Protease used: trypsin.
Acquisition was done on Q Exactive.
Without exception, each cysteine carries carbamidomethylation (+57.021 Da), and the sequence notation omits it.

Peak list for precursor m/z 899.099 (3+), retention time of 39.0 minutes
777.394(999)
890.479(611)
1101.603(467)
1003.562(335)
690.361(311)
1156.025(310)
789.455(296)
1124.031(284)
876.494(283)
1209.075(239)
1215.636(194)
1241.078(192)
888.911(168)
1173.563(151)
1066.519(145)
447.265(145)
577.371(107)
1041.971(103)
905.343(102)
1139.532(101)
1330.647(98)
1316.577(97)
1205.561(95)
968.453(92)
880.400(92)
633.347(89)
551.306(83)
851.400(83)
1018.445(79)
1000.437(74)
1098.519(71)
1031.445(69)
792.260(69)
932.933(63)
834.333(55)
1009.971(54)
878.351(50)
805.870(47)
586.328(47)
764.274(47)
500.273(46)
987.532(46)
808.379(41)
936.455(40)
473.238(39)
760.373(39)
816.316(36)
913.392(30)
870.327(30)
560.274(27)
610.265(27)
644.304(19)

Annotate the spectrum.
ion	m/z
internal PDFL	473.238
b5	500.273
y10 2+	551.306
y5	577.371
internal PDFLL	586.328
y7	789.455
y15 2+	851.400
y8	876.494
y16 2+	932.933
y17-CH4SO 2+	936.455
y17 2+	968.453
y9-NH3	987.532
y18-CH4SO 2+	1009.971
y18 2+	1041.971
y19-CH4SO 2+	1066.519
y19 2+	1098.519
y10	1101.603
y20-CH4SO 2+	1124.031
y20 2+	1156.025
y21-CH4SO 2+	1173.563
y21 2+	1205.561
y22-CH4SO 2+	1209.075
y11	1215.636
y22 2+	1241.078

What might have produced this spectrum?
LTAVDLM(+15.99)AYSHM(+15.99)DNPQSPDFLLGK
Certainty: 99%